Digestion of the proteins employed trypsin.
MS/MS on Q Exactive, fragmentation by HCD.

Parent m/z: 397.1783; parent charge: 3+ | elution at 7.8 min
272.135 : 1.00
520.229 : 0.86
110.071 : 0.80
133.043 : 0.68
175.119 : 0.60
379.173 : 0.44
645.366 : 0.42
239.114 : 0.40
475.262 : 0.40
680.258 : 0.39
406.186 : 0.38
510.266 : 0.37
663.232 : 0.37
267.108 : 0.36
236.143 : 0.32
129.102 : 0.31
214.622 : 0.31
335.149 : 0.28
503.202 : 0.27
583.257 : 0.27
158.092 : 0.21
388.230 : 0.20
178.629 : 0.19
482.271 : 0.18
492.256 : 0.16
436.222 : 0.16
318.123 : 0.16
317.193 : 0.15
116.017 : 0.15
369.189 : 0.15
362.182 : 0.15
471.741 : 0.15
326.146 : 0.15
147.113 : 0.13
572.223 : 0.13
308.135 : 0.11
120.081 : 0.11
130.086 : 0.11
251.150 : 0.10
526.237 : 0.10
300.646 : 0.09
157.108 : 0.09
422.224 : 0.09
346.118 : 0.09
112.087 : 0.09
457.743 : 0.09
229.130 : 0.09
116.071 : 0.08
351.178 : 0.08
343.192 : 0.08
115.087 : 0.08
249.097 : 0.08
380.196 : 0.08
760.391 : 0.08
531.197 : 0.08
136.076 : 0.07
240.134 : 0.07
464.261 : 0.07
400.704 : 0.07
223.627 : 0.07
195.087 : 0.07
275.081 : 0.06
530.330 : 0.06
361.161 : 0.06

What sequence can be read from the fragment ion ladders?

In neutral form, the 3+ precursor at m/z 397.1783 has a mass of 1188.513 Da.

The y series is read from the C-terminus and starts from water plus a proton (19.018):
y1 175.119: +156.101 = R
y2 335.149: +160.030 = C(+57.02)
y3 406.186: +71.037 = A
y4 520.229: +114.043 = N
y5 680.258: +160.029 = C(+57.02)
MH+ exceeds the last y ion by 509.26, corresponding to unidentified residues

b ladder, starting at 1.007 for a proton, read from the N-terminus:
b2 239.114: +238.107 = a gap that may be H + T (this step gives no order)
b3 326.146: +87.032 = S
b5 510.266: +184.120 = a gap that may be A + L/I (this step gives no order)

Combined: [gap 238.107]S[gap 184.120]C(cam)NAC(cam)R. These steps give only the mass of each gap.

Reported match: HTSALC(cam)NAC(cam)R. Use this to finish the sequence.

HT accounts for the 238.107 gap (calc. 238.107).
AL accounts for the 184.120 gap (calc. 184.121).
Peptide mass: 1188.513 Da (calculated).

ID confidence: very strong, 99%
Fragment matches: y1 at 175.119 | y2 at 335.149 | y3 at 406.186 | y4 at 520.229 | y5 at 680.258 | b2 at 239.114 | b3 at 326.146 | b5 at 510.266 | y1-H2O at 157.108 | y1-NH3 at 158.092 | y2-NH3 at 318.123 | y4-NH3 at 503.202 | y5-NH3 at 663.232 | b3-H2O at 308.135 | b4-H2O at 379.173 | b5-H2O at 492.256 | a5 at 482.271 | internal C(cam)N at 275.081 | internal C(cam)NA at 346.118 | imm. H at 110.071 | imm. R-NH3 at 112.087 | imm. C(cam) at 133.043
Probable second peptide in the scan: RRDDGLSAAAR, 3+, precursor 396.55. Ions: y3 at 317.193 | y4 at 388.230 | y5 at 475.262 | y7 at 645.366 | y8 at 760.391